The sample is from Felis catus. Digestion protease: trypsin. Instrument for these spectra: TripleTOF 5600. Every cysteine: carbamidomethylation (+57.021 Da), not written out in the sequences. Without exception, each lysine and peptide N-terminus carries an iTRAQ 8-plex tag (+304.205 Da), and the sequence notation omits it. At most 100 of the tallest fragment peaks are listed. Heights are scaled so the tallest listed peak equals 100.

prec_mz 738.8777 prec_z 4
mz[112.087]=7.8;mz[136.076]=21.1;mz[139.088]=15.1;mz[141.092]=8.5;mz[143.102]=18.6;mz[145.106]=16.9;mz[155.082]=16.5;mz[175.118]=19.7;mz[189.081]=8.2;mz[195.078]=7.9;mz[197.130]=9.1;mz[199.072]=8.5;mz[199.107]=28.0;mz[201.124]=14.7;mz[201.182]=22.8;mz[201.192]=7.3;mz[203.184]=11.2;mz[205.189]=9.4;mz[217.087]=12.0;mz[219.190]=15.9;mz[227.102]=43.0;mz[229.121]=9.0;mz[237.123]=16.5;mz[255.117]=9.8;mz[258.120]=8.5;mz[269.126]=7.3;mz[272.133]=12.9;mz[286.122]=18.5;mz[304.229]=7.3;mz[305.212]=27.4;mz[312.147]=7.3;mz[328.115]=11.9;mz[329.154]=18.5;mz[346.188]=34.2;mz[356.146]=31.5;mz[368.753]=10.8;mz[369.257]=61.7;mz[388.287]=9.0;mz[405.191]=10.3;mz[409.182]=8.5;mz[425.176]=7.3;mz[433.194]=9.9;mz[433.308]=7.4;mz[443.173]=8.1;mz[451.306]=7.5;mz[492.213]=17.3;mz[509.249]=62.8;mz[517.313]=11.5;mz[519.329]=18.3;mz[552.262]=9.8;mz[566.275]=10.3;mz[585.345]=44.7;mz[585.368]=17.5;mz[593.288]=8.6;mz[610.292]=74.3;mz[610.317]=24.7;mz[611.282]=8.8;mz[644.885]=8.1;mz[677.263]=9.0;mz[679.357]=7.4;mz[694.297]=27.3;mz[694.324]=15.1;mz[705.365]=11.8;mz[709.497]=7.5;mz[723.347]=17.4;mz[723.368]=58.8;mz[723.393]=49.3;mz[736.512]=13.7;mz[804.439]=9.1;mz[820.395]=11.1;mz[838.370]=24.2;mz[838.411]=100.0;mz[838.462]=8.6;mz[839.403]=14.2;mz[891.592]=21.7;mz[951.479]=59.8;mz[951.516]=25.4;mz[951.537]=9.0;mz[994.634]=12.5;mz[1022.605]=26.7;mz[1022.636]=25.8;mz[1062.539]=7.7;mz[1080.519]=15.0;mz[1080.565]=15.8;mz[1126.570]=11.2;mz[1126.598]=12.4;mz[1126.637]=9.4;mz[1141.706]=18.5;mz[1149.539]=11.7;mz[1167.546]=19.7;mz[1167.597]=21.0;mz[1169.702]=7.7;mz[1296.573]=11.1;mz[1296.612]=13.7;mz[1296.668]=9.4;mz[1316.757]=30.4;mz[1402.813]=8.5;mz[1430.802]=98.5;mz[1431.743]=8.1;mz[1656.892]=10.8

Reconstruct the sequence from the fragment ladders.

Precursor m/z 738.8777 at 4+ works out to 2951.482 Da neutral mass.

Take water plus a proton (19.018) as the start and read the y series from the C-terminus:
y1 175.118: +156.100 = R
y3 346.188: +171.070 = maybe G + N; order not shown
y4 509.249: +163.061 = Y
y5 610.292: +101.043 = T
y6 723.368: +113.076 = L/I
y7 838.411: +115.043 = D
y8 951.479: +113.068 = L/I
y9 1080.519: +129.040 = E
y10 1167.546: +87.027 = S
Between the last y ion and the whole peptide (MH+): 1784.94 = a gap (residues unknown)

b ions read from the N-terminal end; the starting point is a proton (1.007):
b(n) 891.592: +890.585 = a gap (residues unknown)
b(n) 1022.636: +131.044 = M
b(n) 1169.702: +147.066 = F
b(n) 1316.757: +147.055 = F
b(n) 1430.802: +114.045 = N
b(n) 1656.892: +226.090 = maybe E + P; order not shown

Between the cleavages of b 1656.892 and y 1167.546, by the precursor mass: 129.06 = E

Result: <890.585>MFFN<226.090>ESELDLTY<171.070>R, incomplete where a mass is shown. Read L as L or I.

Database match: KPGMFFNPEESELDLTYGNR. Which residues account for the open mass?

890.585 Da is (itraq8)-K(itraq8)PG, whose residues add up to 890.580.
226.090 Da is PE, whose residues add up to 226.095.
171.070 Da is GN, whose residues add up to 171.064.
Calculated mass 2951.495 Da; observed 2951.482 Da.

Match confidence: almost certain, 99%
Interpreted peaks: 112.087 -> immonium R-NH3, 136.076 -> immonium Y, 155.082 -> PG internal, 175.118 -> y1, 199.107 -> PE-CO internal, 227.102 -> PE internal, 272.133 -> y2-NH3, 286.122 -> PGM internal, 305.212 -> intact tag, 329.154 -> y3-NH3, 346.188 -> y3, 356.146 -> PEE internal, 369.257 -> b1++, 409.182 -> FFN internal, 443.173 -> PEES internal, 492.213 -> y4-NH3, 509.249 -> y4, 585.345 -> b5++, 610.292 -> y5, 694.297 -> PGMFFN internal, 705.365 -> y6-H2O, 723.368 -> y6, 820.395 -> y7-H2O, 838.411 -> y7, 891.592 -> b3, 951.479 -> y8, 994.634 -> a4, 1022.636 -> b4, 1062.539 -> y9-H2O, 1080.519 -> y9, 1149.539 -> y10-H2O, 1167.546 -> y10, 1169.702 -> b5, 1296.612 -> y11, 1316.757 -> b6, 1402.813 -> a7, 1430.802 -> b7, 1656.892 -> b9